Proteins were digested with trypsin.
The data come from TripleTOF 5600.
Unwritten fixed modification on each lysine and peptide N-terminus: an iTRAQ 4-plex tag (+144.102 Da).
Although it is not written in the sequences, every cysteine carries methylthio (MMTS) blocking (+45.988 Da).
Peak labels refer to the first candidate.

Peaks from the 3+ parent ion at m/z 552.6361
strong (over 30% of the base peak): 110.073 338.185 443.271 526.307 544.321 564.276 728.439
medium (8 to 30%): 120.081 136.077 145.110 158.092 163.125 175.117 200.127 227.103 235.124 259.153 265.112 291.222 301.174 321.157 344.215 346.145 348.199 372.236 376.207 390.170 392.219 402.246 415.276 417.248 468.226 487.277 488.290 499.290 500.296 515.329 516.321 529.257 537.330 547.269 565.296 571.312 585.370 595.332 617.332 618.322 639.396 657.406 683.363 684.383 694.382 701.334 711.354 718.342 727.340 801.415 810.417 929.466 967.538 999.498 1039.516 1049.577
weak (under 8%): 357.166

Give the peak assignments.
110.073: imm(H)
136.077: imm(Y)
145.110: intact tag
158.092: y1-NH3
175.117: y1
227.103: internal PE
259.153: b1
321.157: y2-NH3
338.185: y2
372.236: b2
415.276: a3
443.271: b3
516.321: a4
526.307: b4-H2O
544.321: b4
564.276: y4
639.396: b5-H2O
657.406: b5
701.334: y5
728.439: b6
999.498: y8

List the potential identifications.
NLATLAQVHPEYR
Estimated probability: 0.99

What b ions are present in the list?
b1, b2, b3, b4, b5 and b6.